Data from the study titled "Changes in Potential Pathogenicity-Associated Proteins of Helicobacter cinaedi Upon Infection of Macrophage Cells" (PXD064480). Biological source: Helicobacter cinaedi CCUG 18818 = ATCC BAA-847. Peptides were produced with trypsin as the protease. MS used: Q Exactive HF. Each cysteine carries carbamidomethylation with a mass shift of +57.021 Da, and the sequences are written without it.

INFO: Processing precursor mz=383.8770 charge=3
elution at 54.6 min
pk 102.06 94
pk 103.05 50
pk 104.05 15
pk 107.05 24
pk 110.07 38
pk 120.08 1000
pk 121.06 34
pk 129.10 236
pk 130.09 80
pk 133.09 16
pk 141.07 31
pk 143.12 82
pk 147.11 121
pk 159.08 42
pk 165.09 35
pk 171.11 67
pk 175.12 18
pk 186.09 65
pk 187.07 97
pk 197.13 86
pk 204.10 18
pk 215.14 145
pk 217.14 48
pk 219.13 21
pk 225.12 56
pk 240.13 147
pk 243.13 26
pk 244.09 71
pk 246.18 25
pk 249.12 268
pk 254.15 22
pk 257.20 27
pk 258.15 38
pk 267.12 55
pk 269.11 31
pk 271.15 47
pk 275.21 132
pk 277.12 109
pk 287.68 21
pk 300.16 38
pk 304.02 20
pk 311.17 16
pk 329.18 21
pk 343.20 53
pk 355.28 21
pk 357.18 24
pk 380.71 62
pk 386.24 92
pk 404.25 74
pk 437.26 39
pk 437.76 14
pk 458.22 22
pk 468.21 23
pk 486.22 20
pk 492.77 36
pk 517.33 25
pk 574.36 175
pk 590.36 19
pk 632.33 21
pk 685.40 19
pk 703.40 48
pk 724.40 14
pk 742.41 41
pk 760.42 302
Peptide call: FELGEGIEKK (99%)
Modified residues: none
Elemental formula: C52H84N12O17
Monoisotopic mass: 1148.6077 Da
Matched intensity: 80%
Bond coverage: 8 of 9
Protein's organism: Helicobacter cinaedi
Order taken from the database: F1-E2
Fragment ions: 102.06 (immonium E), 120.08 (immonium F), 129.10 (y1-H2O), 130.09 (y1-NH3), 143.12 (internal-LG-CO), 147.11 (y1), 159.08 (internal-GE-CO), 171.11 (internal-LG), 187.07 (internal-GE), 215.14 (internal-EL-CO), 225.12 (internal-EL-H2O), 240.13 (internal-EK-H2O), 243.13 (internal-EL), 244.09 (internal-GEG), 249.12 (a2), 257.20 (y2-H2O), 258.15 (internal-EK), 275.21 (y2), 277.12 (b2), 287.68 (y5 2+), 300.16 (internal-ELG), 343.20 (y6-H2O 2+), 357.18 (internal-LGEG), 380.71 (y7 2+), 386.24 (y3-H2O), 404.25 (y3), 492.77 (y9-H2O 2+), 517.33 (y4), 574.36 (y5), 703.40 (y6), 742.41 (y7-H2O), 760.42 (y7)